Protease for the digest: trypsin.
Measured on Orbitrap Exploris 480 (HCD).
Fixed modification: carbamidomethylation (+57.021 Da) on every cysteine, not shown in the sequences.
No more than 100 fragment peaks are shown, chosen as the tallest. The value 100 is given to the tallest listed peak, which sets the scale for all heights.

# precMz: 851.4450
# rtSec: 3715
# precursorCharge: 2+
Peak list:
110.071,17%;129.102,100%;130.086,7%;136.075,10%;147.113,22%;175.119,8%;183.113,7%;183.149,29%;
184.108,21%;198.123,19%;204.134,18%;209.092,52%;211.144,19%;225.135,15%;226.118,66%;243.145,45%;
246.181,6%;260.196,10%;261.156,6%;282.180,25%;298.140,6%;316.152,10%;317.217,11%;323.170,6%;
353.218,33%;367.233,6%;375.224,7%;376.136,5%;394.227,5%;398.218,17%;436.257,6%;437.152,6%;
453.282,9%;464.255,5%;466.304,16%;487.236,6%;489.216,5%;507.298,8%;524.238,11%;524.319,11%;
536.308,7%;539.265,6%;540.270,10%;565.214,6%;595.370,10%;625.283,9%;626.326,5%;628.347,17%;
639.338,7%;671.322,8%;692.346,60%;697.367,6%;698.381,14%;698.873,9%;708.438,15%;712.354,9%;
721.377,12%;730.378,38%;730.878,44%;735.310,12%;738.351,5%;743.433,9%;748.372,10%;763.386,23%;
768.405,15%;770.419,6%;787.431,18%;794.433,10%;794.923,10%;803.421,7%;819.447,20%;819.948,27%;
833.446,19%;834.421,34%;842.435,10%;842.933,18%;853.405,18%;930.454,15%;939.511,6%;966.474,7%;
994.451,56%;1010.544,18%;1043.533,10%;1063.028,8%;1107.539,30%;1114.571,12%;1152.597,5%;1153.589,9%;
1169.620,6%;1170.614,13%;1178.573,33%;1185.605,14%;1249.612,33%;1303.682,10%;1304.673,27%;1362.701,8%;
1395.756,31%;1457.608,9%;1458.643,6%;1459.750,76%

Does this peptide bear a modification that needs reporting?
Yes, it has oxidation on M13.

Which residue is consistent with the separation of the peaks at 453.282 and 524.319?
A residue mass of 71.037, that of alanine (A), matches the observed gap of 71.037.

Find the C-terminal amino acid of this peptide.
Lysine, written K.

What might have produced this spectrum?
NKPIAAICAAPMM(ox)LGK
Chance of being right: 95%
Other candidates: NKPIAAICAAPM(ox)MLGK, 5%
The fragments leave the site open.

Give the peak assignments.
y(1)-H2O = 129.102, y(1)-NH3 = 130.086, y(1) = 147.113, int(PI-CO) = 183.149, y(2) = 204.134, int(PI) = 211.144, b(2)-H2O = 225.135, b(2)-NH3 = 226.118, b(2) = 243.145, int(PIA) = 282.180, y(3) = 317.217, b(3)-NH3 = 323.170, int(PIAA) = 353.218, int(PMM(ox)) = 376.136, b(4)-NH3 = 436.257, b(4) = 453.282, y(4) = 464.255, int(PIAAI) = 466.304, y(9)-NH3 2+ = 489.216, b(5)-NH3 = 507.298, b(5) = 524.319, y(6)-CH4SO = 628.347, y(6) = 692.346, y(14)-CH4SO 2+ = 698.381, b(7) = 708.438, y(14) 2+ = 730.378, y(14) 2+ M+1 = 730.878, y(7) = 763.386, y(8)-CH4SO = 770.419, y(15) 2+ = 794.433, precursor-CH4SO 2+ = 819.447, precursor-CH4SO 2+ M+1 = 819.948, y(8) = 834.421, precursor-H2O 2+ = 842.435, precursor-NH3 2+ = 842.933, y(9)-CH4SO = 930.454, b(9) = 939.511, y(9) = 994.451, b(10) = 1010.544, y(10)-CH4SO = 1043.533, y(10) = 1107.539, y(11)-CH4SO = 1114.571, y(11) = 1178.573, y(12)-CH4SO = 1185.605, y(12) = 1249.612, y(13) = 1362.701, y(14)-CH4SO = 1395.756, y(14) = 1459.750

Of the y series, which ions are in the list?
y1, y2, y3, y4, y6, y7, y8, y9, y10, y11, y12, y13, y14 and y15.

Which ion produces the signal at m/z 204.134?
m/z 204.134 is due to y(2), that is, the last 2 residues (GK), charge 1+.